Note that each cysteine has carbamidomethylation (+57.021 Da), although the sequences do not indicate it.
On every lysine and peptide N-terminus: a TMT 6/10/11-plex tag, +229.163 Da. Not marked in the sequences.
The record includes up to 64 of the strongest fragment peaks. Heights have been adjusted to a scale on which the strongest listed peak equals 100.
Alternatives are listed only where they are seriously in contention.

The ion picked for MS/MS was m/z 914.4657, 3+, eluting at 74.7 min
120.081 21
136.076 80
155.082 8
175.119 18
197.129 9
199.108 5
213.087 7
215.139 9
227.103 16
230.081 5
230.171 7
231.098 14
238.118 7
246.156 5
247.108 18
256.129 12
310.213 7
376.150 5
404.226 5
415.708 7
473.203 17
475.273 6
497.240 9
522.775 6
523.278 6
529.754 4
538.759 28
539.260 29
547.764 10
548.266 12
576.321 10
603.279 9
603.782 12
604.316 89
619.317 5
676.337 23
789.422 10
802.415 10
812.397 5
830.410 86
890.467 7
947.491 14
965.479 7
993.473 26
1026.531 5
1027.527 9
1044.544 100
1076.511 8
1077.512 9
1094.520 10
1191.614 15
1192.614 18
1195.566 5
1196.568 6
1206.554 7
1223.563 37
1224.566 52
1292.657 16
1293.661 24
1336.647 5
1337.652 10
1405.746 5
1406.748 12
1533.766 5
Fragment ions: 175.119 = y1; 246.156 = y2; 404.226 = y4; 619.317 = y6; 676.337 = y7; 789.422 = y8; 890.467 = y9; 947.491 = y10; 1044.544 = y11; 522.775 = y11++; 1191.614 = y12; 1292.657 = y13; 1405.746 = y14; 475.273 = b3; 604.316 = b4; 830.410 = b6; 993.473 = b7; 1094.520 = b8; 1223.563 = b9; 1336.647 = b10; 1026.531 = y11-H2O; 812.397 = b6-H2O; 1076.511 = b8-H2O; 576.321 = a4; 802.415 = a6; 965.479 = a7; 1195.566 = a9; 155.082 = PG internal; 197.129 = LT-H2O internal; 199.108 = EP-CO internal; 213.087 = TE-H2O internal; 215.139 = LT internal; 227.103 = EP internal; 231.098 = TE internal; 238.118 = PGT-H2O internal; 256.129 = PGT internal; 120.081 = immonium F; 136.076 = immonium Y; 230.171 = tag ion; 523.278 = y11++ iso1; 1077.512 = b8-H2O iso1; 1192.614 = y12 iso1; 1196.568 = a9 iso1; 1224.566 = b9 iso1; 1293.661 = y13 iso1
Match: GTSEPEYTEILTFPGTLGSQASAR
Confidence: 99%
PTMs: only the fixed ones
Calculated monoisotopic mass: 2740.3758 Da
Precursor error: -0.2 ppm
Share of listed intensity explained: 80%
Backbone bonds with an ion: 18 of 23
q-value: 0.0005
Protein: Autophagy-related protein 2 homolog A (ATG2A, Q2TAZ0)
Organism: Homo sapiens
Neutral mass: 2740.375 Da
Order not shown by the fragments: G1-S3, P5-E6, S19-Q20, A21-S22

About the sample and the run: The sample is from Homo sapiens. The sample: strain: HEK293; material: cell lysate; treatment: anti-myc co-immunoprecipitation (PMP22 bait); extract: anti-myc immunoprecipitate; method: TMT 6-plex, MudPIT LC-MS/MS. Proteins were digested with trypsin. Fragmentation mode: HCD.